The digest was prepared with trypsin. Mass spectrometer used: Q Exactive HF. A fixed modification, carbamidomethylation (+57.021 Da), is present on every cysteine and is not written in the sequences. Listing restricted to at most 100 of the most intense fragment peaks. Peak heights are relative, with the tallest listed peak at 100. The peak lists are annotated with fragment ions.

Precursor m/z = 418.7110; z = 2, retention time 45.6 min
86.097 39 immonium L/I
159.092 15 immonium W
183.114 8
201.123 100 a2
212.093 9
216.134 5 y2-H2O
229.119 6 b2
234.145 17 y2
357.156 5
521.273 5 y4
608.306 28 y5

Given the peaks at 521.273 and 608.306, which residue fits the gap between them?
Gap 87.033: serine (S), residue mass 87.032.

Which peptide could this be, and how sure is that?
DLSTWSK (98%)

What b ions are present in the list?
b2.

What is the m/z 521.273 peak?
For m/z 521.273, the assignment is y4: the last 4 residues (TWSK), charge 1+.

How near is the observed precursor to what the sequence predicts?
The mass error is -0.2 ppm, as the calculated m/z is 418.7111.

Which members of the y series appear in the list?
y2, y4 and y5.